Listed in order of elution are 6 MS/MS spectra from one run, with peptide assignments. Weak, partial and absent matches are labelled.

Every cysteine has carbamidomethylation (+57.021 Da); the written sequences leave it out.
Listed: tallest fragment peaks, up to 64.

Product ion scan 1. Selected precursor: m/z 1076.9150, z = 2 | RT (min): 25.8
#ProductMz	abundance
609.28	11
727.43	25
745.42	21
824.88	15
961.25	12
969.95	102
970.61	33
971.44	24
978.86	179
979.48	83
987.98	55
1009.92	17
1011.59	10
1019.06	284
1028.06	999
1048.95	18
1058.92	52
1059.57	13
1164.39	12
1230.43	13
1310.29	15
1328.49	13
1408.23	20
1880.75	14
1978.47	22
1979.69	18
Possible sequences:
1. AS(ph)VRGSS(ph)EDDEDTRTPDR - 0.15
2. AS(ph)VRGS(ph)SEDDEDTRTPDR - 0.15
3. ASVRGS(ph)S(ph)EDDEDTRTPDR - 0.10
4. AS(ph)VRGSSEDDEDTRT(ph)PDR - 0.05
Fragment ions, assuming the first:
1028.06,prec-H3PO4++
727.43,y6-H2O
1978.47,b17
745.42,y6
1408.23,b12
1310.29,b12-H3PO4
1880.75,b17-H3PO4

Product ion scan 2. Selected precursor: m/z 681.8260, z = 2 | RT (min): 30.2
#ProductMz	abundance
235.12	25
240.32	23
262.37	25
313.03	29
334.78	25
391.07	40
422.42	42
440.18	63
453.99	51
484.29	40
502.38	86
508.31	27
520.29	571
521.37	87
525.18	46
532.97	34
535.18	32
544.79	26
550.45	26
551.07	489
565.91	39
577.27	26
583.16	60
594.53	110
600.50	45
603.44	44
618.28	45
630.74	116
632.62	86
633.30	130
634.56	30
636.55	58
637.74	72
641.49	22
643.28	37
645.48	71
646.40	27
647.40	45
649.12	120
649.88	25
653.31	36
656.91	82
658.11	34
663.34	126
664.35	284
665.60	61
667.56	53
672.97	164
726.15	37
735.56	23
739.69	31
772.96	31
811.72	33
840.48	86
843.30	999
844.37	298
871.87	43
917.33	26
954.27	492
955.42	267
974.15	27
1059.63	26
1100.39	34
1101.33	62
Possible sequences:
1. YVKEPY(ph)IQSR - 0.55
2. YVKEPYIQS(ph)R - 0.40
Fragment ions, assuming the first:
843.30,y6
520.29,b4
551.07,y8++ or b8++
844.37,y6 iso1
672.97,prec-H2O++
521.37,b4 iso1
502.38,b4-H2O
1101.33,b8
391.07,b3
1100.39,y8
235.12,a2

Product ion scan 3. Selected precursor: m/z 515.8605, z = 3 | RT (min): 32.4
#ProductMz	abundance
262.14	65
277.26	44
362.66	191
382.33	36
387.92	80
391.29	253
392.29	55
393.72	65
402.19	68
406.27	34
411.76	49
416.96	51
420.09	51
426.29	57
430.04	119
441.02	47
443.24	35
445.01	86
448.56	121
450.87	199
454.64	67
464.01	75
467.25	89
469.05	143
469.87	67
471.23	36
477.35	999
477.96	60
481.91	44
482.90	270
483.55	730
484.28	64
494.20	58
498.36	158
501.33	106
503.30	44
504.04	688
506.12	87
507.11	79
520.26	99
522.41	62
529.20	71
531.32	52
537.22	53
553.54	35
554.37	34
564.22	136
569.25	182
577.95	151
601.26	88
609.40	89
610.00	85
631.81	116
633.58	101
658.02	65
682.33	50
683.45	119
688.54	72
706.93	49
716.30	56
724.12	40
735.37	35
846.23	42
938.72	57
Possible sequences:
1. RGYS(ph)YDDSMESR - 0.70
2. RGY(ph)SYDDSMESR - 0.15
3. RGYSY(ph)DDSMESR - 0.15
Fragment ions, assuming the first:
483.55,prec-H3PO4+++
391.29,y3
362.66,y6++ or b6-H3PO4++
569.25,b9-H2O++
469.05,b7++
609.40,y5 or b5-H3PO4
529.20,b9-H3PO4++
262.14,y2
392.29,y3 iso1

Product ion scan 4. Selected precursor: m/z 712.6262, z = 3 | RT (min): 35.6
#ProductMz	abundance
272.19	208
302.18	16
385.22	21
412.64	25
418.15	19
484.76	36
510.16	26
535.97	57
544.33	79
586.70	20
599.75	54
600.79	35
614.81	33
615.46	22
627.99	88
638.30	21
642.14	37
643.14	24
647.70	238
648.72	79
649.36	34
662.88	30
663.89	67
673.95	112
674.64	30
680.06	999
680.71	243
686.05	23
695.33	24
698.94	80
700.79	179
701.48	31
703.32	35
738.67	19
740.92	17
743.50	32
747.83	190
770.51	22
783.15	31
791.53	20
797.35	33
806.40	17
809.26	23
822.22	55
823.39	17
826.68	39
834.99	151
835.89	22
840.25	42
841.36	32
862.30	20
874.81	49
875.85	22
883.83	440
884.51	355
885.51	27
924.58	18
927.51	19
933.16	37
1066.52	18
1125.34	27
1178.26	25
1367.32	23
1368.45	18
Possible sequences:
1. SSSRGS(ph)PTPEWDMKAS(ph)PR - 0.45
2. S(ph)SSRGSPTPEWDMKAS(ph)PR - 0.20
3. SS(ph)SRGSPTPEWDMKAS(ph)PR - 0.15
4. SSS(ph)RGSPTPEWDMKAS(ph)PR - 0.15
Fragment ions, assuming the first:
680.06,prec-H3PO4+++
883.83,b16-H3PO4++
884.51,y7
272.19,y2
747.83,y12++
700.79,b13-H3PO4++
698.94,y12-H3PO4++
544.33,b6-H3PO4
599.75,y10-H3PO4++
840.25,b8
642.14,b6
484.76,b10-H3PO4++
885.51,y7 iso1
510.16,y4
1367.32,b12
638.30,y5
385.22,y6++
418.15,b4
1368.45,b12 iso1
1066.52,b10

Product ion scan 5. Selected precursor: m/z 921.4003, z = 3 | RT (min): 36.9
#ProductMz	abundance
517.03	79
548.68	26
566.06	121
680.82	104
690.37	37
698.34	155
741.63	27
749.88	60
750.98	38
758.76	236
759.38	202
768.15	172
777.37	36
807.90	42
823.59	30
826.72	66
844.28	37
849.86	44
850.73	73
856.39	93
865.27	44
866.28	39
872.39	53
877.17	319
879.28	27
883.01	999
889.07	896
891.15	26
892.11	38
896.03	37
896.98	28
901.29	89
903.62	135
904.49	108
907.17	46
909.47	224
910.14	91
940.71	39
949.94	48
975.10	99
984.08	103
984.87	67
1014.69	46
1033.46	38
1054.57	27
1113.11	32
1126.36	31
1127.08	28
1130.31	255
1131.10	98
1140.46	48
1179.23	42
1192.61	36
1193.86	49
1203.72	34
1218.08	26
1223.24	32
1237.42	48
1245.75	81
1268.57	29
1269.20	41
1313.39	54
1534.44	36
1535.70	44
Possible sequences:
1. HTEDT(ph)ISVASSLHSSPPAS(ph)PQNSPR - 0.15
2. HTEDTISVAS(ph)SLHSSPPAS(ph)PQNSPR - 0.15
3. HTEDTISVASS(ph)LHSSPPAS(ph)PQNSPR - 0.15
4. HT(ph)EDTISVASSLHSSPPAS(ph)PQNSPR - 0.10
Fragment ions, assuming the first:
889.07,prec-H3PO4+++
1130.31,y10
759.38,b6-H2O
768.15,b15-H3PO4++
698.34,y6
566.06,y10++ or b5-H3PO4
680.82,b13-H3PO4++
984.08,b19-H3PO4++
901.29,y18-H3PO4++
1245.75,b24-H3PO4++
1140.46,y21++
1033.46,y9
777.37,b6

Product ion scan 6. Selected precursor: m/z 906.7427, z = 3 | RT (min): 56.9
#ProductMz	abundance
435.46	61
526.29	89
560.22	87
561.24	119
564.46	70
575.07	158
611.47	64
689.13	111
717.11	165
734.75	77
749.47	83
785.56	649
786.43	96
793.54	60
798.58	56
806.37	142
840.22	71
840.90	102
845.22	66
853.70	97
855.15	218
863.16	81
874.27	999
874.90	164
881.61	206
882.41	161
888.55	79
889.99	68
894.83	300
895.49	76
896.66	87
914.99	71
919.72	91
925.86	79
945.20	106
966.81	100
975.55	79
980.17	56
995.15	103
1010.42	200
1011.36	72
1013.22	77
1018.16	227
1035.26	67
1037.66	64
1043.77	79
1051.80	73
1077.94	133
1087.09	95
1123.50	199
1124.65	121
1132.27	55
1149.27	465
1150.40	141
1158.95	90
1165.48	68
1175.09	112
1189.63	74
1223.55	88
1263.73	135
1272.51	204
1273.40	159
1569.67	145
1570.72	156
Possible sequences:
1. DSES(ph)PRHFIPADYLESTEEFIR - 0.60
2. DS(ph)ESPRHFIPADYLESTEEFIR - 0.30
Fragment ions, assuming the first:
874.27,prec-H3PO4+++
785.56,y13++
1149.27,b9
855.15,b14++
1272.51,b21++
1010.42,y8
1123.50,y9
717.11,b12++
575.07,b10-H3PO4++ or b9++
1570.72,y13 iso1
1569.67,y13
806.37,b14-H3PO4++
1150.40,b9 iso1
1263.73,b21-H2O++
1077.94,b18++
1124.65,y9 iso1
919.72,b15++
526.29,b9-H3PO4++
1223.55,b21-H3PO4++
749.47,b13-H3PO4++
1011.36,y8 iso1
798.58,b13++

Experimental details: Organism of origin: Mus musculus. Conditions of this sample: run type: fraction series; material: testis; extract: phosphopeptides, SCX-IMAC enrichment; fraction: 10. Proteins were subjected to digestion with trypsin. Spectra from LTQ Orbitrap, fragmentation method CID. Fragment tolerance: 0.5 m/z.